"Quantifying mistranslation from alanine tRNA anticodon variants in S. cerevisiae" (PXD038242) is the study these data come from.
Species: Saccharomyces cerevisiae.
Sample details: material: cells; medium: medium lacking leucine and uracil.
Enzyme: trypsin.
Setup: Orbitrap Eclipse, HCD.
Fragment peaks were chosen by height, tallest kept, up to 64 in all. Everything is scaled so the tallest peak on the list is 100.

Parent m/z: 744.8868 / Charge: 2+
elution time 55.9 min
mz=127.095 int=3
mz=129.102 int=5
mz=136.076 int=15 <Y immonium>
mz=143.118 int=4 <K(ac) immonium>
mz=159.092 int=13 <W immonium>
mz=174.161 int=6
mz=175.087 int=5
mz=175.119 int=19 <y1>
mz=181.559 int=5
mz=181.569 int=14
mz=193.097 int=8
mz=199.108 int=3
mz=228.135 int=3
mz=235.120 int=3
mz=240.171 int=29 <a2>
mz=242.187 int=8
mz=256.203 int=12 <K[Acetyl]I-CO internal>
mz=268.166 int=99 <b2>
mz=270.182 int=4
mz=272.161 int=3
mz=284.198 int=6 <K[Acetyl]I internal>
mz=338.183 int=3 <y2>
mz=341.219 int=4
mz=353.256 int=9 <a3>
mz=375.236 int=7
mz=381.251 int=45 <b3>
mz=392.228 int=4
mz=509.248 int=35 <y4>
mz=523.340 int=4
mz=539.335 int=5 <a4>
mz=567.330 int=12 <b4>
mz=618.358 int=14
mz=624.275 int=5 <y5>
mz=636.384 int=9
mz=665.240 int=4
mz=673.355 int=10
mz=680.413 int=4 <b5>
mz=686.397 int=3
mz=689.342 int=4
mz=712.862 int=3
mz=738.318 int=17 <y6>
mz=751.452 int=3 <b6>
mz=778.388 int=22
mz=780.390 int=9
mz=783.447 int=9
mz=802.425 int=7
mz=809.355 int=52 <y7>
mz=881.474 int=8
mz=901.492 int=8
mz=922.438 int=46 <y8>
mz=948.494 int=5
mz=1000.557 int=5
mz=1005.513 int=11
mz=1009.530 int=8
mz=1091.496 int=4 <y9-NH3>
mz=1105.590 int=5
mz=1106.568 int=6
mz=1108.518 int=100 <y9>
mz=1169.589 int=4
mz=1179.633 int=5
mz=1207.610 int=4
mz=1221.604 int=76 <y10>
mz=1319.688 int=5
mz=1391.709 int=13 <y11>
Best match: PK[Acetyl]IWLANDGNYR
Conf.: 99%
Molecular formula: C68H101N19O19
Matched intensity: 71%
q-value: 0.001
Source protein: Glutamine-dependent NAD(+) synthetase (QNS1, P38795)
Position in protein: 113-124
Protein's organism: Saccharomyces cerevisiae
Precursor neutral mass: 1487.759 Da